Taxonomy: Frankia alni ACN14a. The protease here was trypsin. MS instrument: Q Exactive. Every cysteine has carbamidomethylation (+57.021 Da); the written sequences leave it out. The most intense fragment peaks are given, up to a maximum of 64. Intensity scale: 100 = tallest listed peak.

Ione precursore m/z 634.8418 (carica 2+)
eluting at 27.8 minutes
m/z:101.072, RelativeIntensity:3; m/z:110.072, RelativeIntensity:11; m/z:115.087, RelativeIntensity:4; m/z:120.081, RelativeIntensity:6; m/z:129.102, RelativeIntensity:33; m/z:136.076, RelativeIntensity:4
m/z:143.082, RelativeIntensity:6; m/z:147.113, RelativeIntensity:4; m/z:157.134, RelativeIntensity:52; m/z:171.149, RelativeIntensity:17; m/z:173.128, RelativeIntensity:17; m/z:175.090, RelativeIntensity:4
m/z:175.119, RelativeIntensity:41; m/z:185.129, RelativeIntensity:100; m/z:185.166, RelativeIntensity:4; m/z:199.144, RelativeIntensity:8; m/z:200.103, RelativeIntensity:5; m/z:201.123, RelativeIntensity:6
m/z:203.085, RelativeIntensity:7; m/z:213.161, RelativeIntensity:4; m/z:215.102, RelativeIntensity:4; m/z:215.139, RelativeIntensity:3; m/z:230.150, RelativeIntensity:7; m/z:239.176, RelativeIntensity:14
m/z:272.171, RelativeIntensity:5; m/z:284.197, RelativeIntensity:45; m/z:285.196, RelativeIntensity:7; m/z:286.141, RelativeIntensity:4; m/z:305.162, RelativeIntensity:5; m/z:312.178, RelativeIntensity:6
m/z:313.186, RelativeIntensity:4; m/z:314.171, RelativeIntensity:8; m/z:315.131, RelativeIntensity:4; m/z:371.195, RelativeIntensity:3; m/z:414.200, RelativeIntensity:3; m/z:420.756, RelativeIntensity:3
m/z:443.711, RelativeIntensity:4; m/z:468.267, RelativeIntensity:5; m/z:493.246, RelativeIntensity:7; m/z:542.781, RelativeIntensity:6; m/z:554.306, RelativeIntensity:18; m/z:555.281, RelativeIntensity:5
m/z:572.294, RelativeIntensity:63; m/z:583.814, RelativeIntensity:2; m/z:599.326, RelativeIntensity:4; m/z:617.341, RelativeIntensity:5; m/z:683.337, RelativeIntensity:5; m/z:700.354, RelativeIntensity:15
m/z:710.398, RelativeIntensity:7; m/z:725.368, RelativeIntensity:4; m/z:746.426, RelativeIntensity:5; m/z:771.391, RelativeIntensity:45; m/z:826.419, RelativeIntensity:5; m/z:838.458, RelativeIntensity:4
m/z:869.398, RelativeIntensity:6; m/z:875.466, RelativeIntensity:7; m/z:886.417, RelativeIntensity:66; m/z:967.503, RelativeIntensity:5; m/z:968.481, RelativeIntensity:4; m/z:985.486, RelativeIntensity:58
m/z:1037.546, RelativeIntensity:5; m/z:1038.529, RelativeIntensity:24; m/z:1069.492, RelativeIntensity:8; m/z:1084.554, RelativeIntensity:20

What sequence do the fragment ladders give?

Precursor record: m/z 634.8418 | charge 2+ | neutral mass 1267.669 Da.

y series, C-terminal residue first, counted from water plus a proton (19.018):
y1 175.119: +156.101 = R
y2 312.178: +137.059 = H
y4 572.294: +260.116 = a gap that could be L/I + M(+15.99), or P + Y
y5 700.354: +128.060 = Q
y6 771.391: +71.037 = A
y7 886.417: +115.026 = D
y8 985.486: +99.069 = V
y9 1084.554: +99.068 = V
Last y ion to whole peptide (MH+): 184.12 = a gap that could be A + L/I

b-ion ladder, read starting at the N-terminus, from a single proton (1.007):
b2 185.129: +184.122 = a gap that could be A + L/I
b3 284.197: +99.068 = V

Putting the steps together: [184.122 Da]VVDAQ[260.116 Da]HR. This is not a full sequence.

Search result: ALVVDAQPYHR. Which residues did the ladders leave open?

AL accounts for the 184.122 gap (calc. 184.121).
PY accounts for the 260.116 gap (calc. 260.116).
The peptide's calculated mass is 1267.667 Da.

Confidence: confident, 99%
Labelled peaks: 101.072 is immonium Q, 110.072 is immonium H, 136.076 is immonium Y, 157.134 is a2, 171.149 is int. VV-CO, 175.119 is y1, 185.129 is b2, 185.166 is int. LV-CO, 199.144 is int. VV, 200.103 is int. AQ, 213.161 is int. LV, 215.102 is int. VD, 284.197 is b3, 286.141 is int. VDA, 312.178 is y2, 314.171 is int. VVD, 315.131 is int. DAQ, 414.200 is int. VDAQ, 443.711 is y7++, 493.246 is y8++, 542.781 is y9++, 572.294 is y4, 599.326 is y10++, 700.354 is y5, 771.391 is y6, 869.398 is y7-NH3, 886.417 is y7, 985.486 is y8, 1084.554 is y9
Probably co-isolated: AMVEQGVPAGPGR, charge 2, m/z 634.82; its peaks: 203.085 is b2, 554.306 is y6, 710.398 is y8, 838.458 is y9, 967.503 is y10